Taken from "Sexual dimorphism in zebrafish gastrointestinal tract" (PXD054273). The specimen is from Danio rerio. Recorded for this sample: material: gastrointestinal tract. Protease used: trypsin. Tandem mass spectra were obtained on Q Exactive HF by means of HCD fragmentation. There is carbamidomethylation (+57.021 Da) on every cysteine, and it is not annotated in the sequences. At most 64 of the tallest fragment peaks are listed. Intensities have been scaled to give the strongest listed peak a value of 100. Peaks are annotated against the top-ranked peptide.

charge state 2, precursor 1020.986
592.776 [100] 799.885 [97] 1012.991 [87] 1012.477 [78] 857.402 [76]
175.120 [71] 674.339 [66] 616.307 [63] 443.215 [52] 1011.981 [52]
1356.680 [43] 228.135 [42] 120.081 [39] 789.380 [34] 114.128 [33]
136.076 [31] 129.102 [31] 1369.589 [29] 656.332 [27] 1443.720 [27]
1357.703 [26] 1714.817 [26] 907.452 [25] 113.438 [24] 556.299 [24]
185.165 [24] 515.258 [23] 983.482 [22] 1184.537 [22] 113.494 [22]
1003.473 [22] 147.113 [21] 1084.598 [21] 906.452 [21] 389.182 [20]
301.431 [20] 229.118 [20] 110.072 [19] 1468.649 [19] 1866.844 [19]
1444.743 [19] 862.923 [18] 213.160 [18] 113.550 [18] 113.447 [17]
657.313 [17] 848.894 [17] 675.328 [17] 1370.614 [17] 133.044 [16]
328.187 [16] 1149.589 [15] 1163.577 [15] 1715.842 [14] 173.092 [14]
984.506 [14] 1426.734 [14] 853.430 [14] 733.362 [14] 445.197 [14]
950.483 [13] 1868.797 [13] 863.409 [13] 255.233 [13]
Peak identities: 175.120 [y1] | 674.339 [y5] | 1184.537 [y9] | 592.776 [y9++] | 799.885 [y13++] | 857.402 [y14++] | 213.160 [b2] | 328.187 [b3] | 443.215 [b4] | 556.299 [b5] | 1866.844 [b16] | 656.332 [y5-H2O] | 657.313 [y5-NH3] | 1369.589 [y11-NH3] | 1468.649 [y12-NH3] | 848.894 [y14-NH3++] | 185.165 [a2] | 1011.981 [parent-H2O++] | 1012.477 [parent-NH3++] | 229.118 [internal DI] | 120.081 [Imm-F]
Match: LVDDIVSDTFFDNRNDR
Reliability: probable, 90%
Modifications: none | Formula: C87H133N25O32 | Source protein: ferroxidase (cp, Q7ZU12) | Taxon: Danio rerio | Observed mass: 2039.957 Da | Order not fixed by the main ion series: L1-V2, V6-D8, T9-D12, N13-D16